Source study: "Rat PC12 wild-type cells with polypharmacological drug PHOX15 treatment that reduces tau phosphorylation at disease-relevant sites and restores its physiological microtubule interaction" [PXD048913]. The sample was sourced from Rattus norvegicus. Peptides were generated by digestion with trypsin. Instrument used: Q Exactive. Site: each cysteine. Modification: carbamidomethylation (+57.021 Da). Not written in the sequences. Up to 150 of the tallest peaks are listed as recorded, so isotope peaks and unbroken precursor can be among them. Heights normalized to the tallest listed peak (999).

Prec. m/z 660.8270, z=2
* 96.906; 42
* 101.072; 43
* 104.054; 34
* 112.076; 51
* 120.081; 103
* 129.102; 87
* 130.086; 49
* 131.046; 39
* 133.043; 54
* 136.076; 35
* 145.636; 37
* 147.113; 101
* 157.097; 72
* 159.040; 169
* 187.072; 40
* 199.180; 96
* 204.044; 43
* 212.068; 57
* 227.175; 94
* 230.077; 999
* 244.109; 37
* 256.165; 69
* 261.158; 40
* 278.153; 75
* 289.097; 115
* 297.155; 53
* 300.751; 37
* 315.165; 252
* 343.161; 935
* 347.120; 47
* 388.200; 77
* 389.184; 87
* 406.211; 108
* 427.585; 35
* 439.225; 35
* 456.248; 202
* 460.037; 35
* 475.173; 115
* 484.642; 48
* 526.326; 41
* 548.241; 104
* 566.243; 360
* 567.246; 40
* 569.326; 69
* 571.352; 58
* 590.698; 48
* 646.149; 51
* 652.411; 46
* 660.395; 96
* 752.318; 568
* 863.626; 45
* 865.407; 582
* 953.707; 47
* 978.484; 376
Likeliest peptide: [Carbamyl]-DALLLWCQMK (good, 90%)
Elemental formula: C58H93N15O16S2
Calculated monoisotopic mass: 1319.6366 Da
Precursor mass error: +2.1 ppm
Intensity explained: 81%
Neutral mass: 1319.639 Da
Stretches of unproven order: none
Annotated peaks:
b2	230.077
b3	343.161
y6	865.407
y5	752.318
y7	978.484
y4	566.243
a3	315.165
b4	456.248
b1	159.040
int WCQ	475.173
int CQ	289.097
y3	406.211
y1	147.113
int LL-CO	199.180
int LL	227.175
y3-NH3	389.184
y1-H2O	129.102
y3-H2O	388.200
y2	278.153
b5	569.326
b2-H2O	212.068
imm. C(cam)	133.043
y1-NH3	130.086
int WC	347.120
imm. Q	101.072
y4+i	567.246
a1	131.046
imm. M	104.054